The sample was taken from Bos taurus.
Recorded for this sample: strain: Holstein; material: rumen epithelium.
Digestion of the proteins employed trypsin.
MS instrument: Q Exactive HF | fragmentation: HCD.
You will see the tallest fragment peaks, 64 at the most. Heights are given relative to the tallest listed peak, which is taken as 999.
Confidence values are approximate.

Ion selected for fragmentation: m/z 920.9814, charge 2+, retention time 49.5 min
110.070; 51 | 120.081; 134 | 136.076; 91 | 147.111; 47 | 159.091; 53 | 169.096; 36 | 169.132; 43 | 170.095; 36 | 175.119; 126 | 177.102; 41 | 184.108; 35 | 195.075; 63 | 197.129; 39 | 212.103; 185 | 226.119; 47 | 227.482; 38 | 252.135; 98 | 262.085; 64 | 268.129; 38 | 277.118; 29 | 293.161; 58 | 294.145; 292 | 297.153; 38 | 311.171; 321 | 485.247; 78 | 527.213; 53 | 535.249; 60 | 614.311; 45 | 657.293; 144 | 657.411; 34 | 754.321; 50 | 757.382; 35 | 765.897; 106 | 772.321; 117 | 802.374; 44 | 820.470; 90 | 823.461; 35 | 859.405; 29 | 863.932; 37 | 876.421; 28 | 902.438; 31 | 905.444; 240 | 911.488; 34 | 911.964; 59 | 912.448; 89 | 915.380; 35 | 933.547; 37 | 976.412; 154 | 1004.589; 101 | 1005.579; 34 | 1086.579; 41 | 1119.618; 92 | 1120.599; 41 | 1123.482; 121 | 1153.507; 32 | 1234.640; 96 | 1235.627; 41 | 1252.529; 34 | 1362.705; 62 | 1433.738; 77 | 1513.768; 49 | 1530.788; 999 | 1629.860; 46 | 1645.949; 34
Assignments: 175.119 y1; 657.411 y5; 820.470 y6; 933.547 y7; 1004.589 y8; 1119.618 y9; 1234.640 y10; 1362.705 y11; 1433.738 y12; 1530.788 y13; 765.897 y13(2+); 1629.860 y14; 212.103 b2; 311.171 b3; 1513.768 y13-NH3; 757.382 y13-NH3(2+); 195.075 b2-NH3; 293.161 b3-H2O; 294.145 b3-NH3; 184.108 a2; 911.964 prec-H2O(2+); 169.096 internal PA; 169.132 internal PV-CO; 197.129 internal PV; 297.153 internal PAQ; 527.213 internal PAQDD; 136.076 immonium Y
Ranking:
* NPVPAQDDALYQQLLR: 99%
Modified residues: none
Cleavages seen: 11 of 15
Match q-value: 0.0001
Organism: Bos taurus
Residues the ladder does not order: N1-P2, Q12-L15